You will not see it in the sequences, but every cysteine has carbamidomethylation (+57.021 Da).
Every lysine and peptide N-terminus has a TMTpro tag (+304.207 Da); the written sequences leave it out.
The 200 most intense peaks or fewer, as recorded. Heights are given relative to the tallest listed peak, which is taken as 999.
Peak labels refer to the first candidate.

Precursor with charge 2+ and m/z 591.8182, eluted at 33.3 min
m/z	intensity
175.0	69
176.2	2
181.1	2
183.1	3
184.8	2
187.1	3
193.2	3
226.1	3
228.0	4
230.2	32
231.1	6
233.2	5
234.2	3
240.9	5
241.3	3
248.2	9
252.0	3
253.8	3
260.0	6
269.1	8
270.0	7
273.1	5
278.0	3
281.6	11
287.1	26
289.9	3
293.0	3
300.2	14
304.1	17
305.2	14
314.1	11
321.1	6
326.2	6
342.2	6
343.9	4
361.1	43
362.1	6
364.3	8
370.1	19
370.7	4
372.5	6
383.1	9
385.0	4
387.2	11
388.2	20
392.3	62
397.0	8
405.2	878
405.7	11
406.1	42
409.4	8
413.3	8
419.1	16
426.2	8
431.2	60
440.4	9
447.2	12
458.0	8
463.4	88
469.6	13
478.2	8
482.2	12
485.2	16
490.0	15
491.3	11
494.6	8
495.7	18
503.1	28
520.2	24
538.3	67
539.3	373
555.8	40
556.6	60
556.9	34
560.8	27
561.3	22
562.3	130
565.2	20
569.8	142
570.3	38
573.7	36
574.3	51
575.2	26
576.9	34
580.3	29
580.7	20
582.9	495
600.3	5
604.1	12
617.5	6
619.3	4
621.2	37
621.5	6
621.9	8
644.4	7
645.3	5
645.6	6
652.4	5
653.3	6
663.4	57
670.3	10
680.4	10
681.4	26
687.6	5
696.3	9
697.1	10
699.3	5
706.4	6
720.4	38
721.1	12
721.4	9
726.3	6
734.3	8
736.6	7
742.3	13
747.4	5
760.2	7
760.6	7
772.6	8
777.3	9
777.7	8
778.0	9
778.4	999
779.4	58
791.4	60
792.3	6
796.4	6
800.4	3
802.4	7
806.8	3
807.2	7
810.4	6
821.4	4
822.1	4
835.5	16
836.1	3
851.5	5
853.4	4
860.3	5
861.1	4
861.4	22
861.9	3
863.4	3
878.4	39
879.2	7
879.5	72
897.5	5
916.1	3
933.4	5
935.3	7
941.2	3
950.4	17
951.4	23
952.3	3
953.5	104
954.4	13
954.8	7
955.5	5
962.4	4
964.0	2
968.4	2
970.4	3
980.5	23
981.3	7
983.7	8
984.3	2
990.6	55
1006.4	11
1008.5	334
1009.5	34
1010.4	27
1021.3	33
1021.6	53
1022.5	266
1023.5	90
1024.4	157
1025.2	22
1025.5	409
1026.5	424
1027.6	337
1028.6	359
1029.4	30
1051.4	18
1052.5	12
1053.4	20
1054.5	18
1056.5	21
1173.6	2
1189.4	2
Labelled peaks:
175.0: y1 +R
405.2: y3 +TE
520.2: y4 +D
621.2: y5 +T
720.4: y6 +V
791.4: y7 +A
392.3: b1 +S
463.4: b2 +A
562.3: b3 +V
663.4: b4 +T
778.4: b5 +D
879.5: b6 +T
1008.5: b7 +E
287.1: y2-17
503.1: y4-17
861.4: b6-18
990.6: b7-18
980.5: a7
582.9: parent-18(2+)
779.4: b5+i
792.3: y7+i
1009.5: b7+i
First choice: SAVTDTER
Confidence: almost certain, 99%
Other contenders: none close
Theoretical neutral mass: 1181.6213 Da
Precursor error: +0.5 ppm
Backbone bonds with an ion: 7 of 7

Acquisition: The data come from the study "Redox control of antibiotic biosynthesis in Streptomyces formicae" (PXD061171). The sample material stems from Streptomyces formicae. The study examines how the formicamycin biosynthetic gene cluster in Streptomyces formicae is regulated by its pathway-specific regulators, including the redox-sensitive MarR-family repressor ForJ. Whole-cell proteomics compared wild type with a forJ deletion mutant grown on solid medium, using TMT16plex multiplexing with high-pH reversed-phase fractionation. Sample details: material: whole-cell biomass; medium: SFM agar; time: 5 days growth. Digestion enzyme: trypsin. How were the spectra acquired? On Orbitrap Eclipse, using CID. Fragment masses are of low resolution, good to about 0.5 m/z.